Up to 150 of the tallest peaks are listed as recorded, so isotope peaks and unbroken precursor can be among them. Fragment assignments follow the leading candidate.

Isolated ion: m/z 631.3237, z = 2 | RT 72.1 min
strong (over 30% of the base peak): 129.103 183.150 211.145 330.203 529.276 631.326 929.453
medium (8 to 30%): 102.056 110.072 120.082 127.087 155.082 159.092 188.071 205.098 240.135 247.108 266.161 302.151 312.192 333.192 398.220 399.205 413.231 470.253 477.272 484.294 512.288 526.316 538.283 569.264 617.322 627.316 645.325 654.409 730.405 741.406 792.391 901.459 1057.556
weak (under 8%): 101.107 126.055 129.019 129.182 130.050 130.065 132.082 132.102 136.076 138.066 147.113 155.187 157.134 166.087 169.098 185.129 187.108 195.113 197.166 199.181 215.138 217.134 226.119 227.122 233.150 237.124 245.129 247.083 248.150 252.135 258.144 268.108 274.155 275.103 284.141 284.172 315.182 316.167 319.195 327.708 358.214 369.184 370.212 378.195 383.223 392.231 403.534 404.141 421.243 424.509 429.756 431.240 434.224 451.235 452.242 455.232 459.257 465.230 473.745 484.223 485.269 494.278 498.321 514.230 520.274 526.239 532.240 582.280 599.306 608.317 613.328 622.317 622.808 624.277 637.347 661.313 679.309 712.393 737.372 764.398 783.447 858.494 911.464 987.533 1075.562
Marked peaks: 205.10 -> y1 +W, 333.19 -> y2 +K, 470.25 -> y3 +H, 617.32 -> y4 +F, 730.41 -> y5 +L, 858.49 -> y6 +K, 429.76 -> y6^2, 987.53 -> y7 +E, 494.28 -> y7^2, 275.10 -> b2 +[-17.0265]-QY, 404.14 -> b3 +E, 532.24 -> b4 +K, 645.33 -> b5 +L, 792.39 -> b6 +F, 929.45 -> b7 +H, 465.23 -> b7^2, 1057.56 -> b8 +K, 529.28 -> b8^2, 315.18 -> y2-H2O, 316.17 -> y2-NH3, 452.24 -> y3-H2O, 599.31 -> y4-H2O, 421.24 -> y6-NH3^2, 485.27 -> y7-H2O^2, 514.23 -> b4-H2O, 627.32 -> b5-H2O, 520.27 -> b8-H2O^2, 247.11 -> a2, 764.40 -> a6, 901.46 -> a7, 622.32 -> prec-H2O^2, 622.81 -> prec-NH3^2, 631.33 -> prec^2, 398.22 -> int. LFH, 413.23 -> int. FHK, 526.32 -> int. KLFH, 101.11 -> imm K, 102.06 -> imm E, 110.07 -> imm H, 120.08 -> imm F, 136.08 -> imm Y, 159.09 -> imm W
Candidates:
1) [-17.0265]-QYEKLFHKW: 99%
Theoretical neutral mass: 1260.6291 Da
Bonds covered: 7 of 8
From protein: Origin recognition complex subunit 2 (ORC2, Q13416)
Location: 293-301
Species: Homo sapiens
Measured neutral mass: 1260.633 Da
Order taken from the database: Q1-Y2

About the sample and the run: Sample from Homo sapiens. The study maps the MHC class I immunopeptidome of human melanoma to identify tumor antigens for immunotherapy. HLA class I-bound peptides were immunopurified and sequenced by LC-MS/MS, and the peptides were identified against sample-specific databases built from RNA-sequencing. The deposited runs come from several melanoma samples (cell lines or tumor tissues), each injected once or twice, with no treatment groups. Conditions of this sample: extract: MHC class I immunoprecipitated peptides. Which protease was used? None; the peptides were measured undigested. The experiment used orbitrap as its mass spectrometer.